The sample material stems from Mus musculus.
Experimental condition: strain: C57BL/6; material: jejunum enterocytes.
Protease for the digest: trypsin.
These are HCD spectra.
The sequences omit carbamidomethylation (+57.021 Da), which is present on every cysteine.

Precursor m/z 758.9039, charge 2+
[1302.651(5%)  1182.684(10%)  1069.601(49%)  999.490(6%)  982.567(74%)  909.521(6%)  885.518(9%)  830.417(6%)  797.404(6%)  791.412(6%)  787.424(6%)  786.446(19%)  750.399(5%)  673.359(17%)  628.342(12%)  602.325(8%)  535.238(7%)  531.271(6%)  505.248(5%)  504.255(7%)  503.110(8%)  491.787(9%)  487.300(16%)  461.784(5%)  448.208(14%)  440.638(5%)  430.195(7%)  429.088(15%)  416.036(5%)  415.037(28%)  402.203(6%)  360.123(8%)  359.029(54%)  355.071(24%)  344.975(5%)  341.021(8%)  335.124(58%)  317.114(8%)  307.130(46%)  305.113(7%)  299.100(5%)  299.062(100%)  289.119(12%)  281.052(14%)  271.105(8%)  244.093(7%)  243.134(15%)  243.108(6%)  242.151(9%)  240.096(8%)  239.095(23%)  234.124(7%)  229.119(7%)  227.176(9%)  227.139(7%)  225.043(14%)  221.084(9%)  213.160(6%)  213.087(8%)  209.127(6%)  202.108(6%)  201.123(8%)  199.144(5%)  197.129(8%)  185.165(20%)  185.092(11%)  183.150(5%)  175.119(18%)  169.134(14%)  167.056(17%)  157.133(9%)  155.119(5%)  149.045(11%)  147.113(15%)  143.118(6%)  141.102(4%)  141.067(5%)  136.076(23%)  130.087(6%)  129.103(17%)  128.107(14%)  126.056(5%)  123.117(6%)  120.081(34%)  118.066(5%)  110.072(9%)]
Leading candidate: [Acetyl]-EYLSPVLADLAQR
Chance of being right: 0.80
Runners-up: anything else - 0.20
Assignments:
982.567 → y9
335.124 → b2
1069.601 → y10
307.130 → a2
136.076 → imm Y
786.446 → y7
175.119 → y1
673.359 → y6
487.300 → y4
448.208 → b3
1182.684 → y11
491.787 → y9 2+
885.518 → y8
317.114 → b2-H2O
602.325 → y5
535.238 → b4
430.195 → b3-H2O